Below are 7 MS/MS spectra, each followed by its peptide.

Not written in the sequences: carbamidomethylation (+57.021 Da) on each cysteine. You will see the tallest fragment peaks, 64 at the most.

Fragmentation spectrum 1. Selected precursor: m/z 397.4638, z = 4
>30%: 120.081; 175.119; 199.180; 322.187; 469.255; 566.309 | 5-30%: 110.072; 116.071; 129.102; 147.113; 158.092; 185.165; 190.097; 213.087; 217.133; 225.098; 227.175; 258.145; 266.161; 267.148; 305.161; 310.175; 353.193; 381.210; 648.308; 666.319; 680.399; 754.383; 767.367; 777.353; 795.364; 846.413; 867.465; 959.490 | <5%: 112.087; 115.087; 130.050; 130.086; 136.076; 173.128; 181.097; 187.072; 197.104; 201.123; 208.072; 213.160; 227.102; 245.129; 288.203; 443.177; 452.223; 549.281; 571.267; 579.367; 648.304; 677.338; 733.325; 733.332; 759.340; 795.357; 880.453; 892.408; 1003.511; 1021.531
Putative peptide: LISHKPDTEPFFR
Conf.: 0.99
Competing matches: -
Interpreted peaks:
110.07 immonium H
112.09 immonium R-17
120.08 immonium F
158.09 y1-17
173.13 IS-28 internal
175.12 y1
197.10 SH-28 internal
199.18 a2
201.12 IS internal
213.09 PD internal
217.13 b4-18^2+
225.10 SH internal
227.10 EP internal
227.18 b2
245.13 PF internal
266.16 HK internal
305.16 y2-17
322.19 y2
353.19 SHK internal
443.18 PDTE internal
469.26 y3
549.28 y4-17
566.31 y4
579.37 b5
677.34 y5-18
1003.51 b9-18
1021.53 b9

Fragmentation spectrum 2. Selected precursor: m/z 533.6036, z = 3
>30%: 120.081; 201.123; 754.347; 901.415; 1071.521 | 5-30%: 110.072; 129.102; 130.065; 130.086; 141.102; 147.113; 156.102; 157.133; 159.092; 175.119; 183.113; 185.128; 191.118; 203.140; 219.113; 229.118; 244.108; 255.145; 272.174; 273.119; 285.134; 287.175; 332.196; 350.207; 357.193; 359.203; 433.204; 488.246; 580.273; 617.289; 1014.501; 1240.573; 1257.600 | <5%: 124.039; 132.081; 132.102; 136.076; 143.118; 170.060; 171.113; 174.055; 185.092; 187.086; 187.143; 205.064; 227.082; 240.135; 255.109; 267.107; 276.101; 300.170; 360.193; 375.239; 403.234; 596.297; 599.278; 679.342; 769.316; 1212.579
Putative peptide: DIIWGLFHEESPR
Conf.: 0.99
Competing matches: -
Interpreted peaks:
110.07 immonium H
120.08 immonium F
143.12 GL-28 internal
159.09 immonium W
171.11 GL internal
175.12 y1
185.09 SP internal
201.12 a2
229.12 b2
244.11 WG internal
255.15 y2-17
267.11 HE internal
272.17 y2
285.13 FH internal
300.17 IW internal
357.19 IWG internal
359.20 y3
488.25 y4
599.28 y5-18
617.29 y5
754.35 y6
901.42 y7
1014.50 y8
1071.52 y9
1240.57 y10-17
1257.60 y10

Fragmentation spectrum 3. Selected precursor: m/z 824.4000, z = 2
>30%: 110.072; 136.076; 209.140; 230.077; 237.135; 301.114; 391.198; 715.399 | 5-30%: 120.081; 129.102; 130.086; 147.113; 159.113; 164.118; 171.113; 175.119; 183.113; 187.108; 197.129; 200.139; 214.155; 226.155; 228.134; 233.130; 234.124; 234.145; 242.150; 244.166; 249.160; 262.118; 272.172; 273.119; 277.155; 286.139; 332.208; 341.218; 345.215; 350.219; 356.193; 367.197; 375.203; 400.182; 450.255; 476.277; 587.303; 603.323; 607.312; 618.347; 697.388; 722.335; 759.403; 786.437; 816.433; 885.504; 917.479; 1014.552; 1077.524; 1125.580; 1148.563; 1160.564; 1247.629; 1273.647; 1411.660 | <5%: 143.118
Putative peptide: NDAVVAGGGAIDMEISK picked at isotope +1
Conf.: 0.85
Competing matches: -
Interpreted peaks:
129.10 y1-18
130.09 y1-17
147.11 y1
228.13 VAG internal
230.08 b2
234.15 y2
242.15 GAI internal
273.12 a3
286.14 DAV internal
301.11 b3
341.22 AVVA internal
400.18 b4
607.31 y5
722.34 y6
1077.52 y11
1148.56 y12
1247.63 y13

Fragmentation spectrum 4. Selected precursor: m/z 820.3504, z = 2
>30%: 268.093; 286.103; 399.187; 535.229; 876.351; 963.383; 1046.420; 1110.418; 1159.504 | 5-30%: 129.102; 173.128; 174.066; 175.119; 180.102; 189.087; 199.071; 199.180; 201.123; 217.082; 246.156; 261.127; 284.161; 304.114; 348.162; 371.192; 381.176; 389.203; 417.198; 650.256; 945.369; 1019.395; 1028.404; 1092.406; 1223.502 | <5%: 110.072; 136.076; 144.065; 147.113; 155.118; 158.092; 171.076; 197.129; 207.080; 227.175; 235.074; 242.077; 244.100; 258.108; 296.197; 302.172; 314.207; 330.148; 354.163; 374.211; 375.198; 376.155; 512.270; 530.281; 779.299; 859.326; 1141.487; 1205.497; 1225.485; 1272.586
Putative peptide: DTSIIM(+15.99)SPEDCEAR
Conf.: 0.99
Competing matches: -
Interpreted peaks:
158.09 y1-17
173.13 SI-28 internal
175.12 y1
189.09 a2
199.07 b2-18
199.18 II-28 internal
201.12 SI internal
207.08 M(+15.99)S-28 internal
217.08 b2
227.18 II internal
235.07 M(+15.99)S internal
246.16 y2
261.13 IM(+15.99) internal
284.16 TSI-18 internal
286.10 b3-18
296.20 SII-18 internal
302.17 TSI internal
304.11 b3
314.21 SII internal
374.21 IIM(+15.99) internal
375.20 y3
389.20 a4
399.19 b4-18
417.20 b4
512.27 b5-18
530.28 b5
535.23 y4
650.26 y5
779.30 y6
859.33 y7-17
876.35 y7
945.37 y8-18
963.38 y8
1046.42 y9-64
1092.41 y9-18
1110.42 y9
1159.50 y10-64
1205.50 y10-18
1223.50 y10
1272.59 y11-64

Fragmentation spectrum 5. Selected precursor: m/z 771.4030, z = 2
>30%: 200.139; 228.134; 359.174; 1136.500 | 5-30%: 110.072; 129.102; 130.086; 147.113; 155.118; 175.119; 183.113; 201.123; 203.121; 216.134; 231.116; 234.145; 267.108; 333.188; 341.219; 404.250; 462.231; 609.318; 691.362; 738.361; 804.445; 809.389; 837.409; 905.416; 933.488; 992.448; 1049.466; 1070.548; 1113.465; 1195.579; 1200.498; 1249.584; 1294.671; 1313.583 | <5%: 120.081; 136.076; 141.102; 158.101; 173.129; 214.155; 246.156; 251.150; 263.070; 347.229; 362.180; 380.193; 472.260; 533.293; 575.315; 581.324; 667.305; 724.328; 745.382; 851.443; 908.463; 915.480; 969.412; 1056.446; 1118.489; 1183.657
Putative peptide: MVQIHELGTEGISK
Conf.: 0.99
Competing matches: -
Interpreted peaks:
110.07 immonium H
129.10 y1-18
130.09 y1-17
147.11 y1
203.12 a2
216.13 y2-18
231.12 b2
234.15 y2
341.22 VQI internal
347.23 y3
359.17 b3
362.18 IHE-18 internal
380.19 IHE internal
404.25 y4
472.26 b4
533.29 y5
581.32 a5
609.32 b5
691.36 y7
738.36 b6
804.45 y8
851.44 b7
908.46 b8
915.48 y9-18
933.49 y9
1070.55 y10
1195.58 b11
1294.67 y12-17

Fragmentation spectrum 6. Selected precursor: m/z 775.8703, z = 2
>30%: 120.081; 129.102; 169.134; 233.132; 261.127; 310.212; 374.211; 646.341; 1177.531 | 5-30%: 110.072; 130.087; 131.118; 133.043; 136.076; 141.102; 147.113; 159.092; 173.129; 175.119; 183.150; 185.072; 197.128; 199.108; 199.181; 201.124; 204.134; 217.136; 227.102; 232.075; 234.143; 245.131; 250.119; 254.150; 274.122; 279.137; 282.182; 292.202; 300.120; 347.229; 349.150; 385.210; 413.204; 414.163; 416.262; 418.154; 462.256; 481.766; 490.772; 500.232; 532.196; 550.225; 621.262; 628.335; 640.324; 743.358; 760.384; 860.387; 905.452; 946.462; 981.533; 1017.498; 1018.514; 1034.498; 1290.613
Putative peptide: M(+15.99)LICAWNPSDLSK
Conf.: 0.99
Competing matches: -
Interpreted peaks:
129.10 y1-18
130.09 y1-17
133.04 immonium C(cam)
147.11 y1
159.09 immonium W
173.13 LS-28 internal
197.13 b2-64
201.12 LS internal
232.08 CA internal
233.13 a2
234.14 y2
261.13 b2
274.12 IC internal
300.12 PSD internal
310.21 b3-64
347.23 y3
374.21 b3
413.20 PSDL internal
414.16 NPSD internal
418.15 CAW internal
462.26 y4
500.23 PSDLS internal
532.20 CAWN internal
628.34 y6-18
646.34 y6
743.36 y7-17
760.38 y7
946.46 y8
1017.50 y9
1177.53 y10
1290.61 y11

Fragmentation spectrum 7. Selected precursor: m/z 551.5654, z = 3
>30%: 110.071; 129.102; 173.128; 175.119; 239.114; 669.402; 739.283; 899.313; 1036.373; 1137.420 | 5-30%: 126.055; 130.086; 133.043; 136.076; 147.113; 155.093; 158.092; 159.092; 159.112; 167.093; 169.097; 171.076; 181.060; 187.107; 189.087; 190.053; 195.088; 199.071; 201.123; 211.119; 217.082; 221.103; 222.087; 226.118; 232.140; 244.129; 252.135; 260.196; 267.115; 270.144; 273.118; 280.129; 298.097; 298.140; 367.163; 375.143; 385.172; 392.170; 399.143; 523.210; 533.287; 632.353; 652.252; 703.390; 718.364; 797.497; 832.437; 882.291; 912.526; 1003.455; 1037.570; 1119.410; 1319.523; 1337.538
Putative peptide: ESVSLTHCSEMCGR
Conf.: 0.99
Competing matches: -
Interpreted peaks:
110.07 immonium H
133.04 immonium C(cam)
158.09 y1-17
159.11 SV-28 internal
169.10 SV-18 internal
173.13 SL-28 internal
175.12 y1
187.11 SV internal
189.09 a2
199.07 b2-18
201.12 SL internal
211.12 TH-28 internal
217.08 b2
221.10 TH-18 internal
232.14 y2
239.11 TH internal
298.10 HC internal
298.14 b3-18
375.14 y3-17
385.17 b4-18
392.17 y3
399.14 THC internal
523.21 y4
652.25 y5
739.28 y6
882.29 y7-17
899.31 y7
1036.37 y8
1119.41 y9-18
1137.42 y9
1319.52 y11-18
1337.54 y11

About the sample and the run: The study's record names Spodoptera frugiperda and Trichoplusia ni. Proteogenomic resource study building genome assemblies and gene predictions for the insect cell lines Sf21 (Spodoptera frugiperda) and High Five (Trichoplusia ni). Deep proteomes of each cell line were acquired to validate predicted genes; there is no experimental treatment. Proteolysis was carried out with trypsin. Where isotope peaks gave a fragment's charge, it was converted to its singly charged m/z.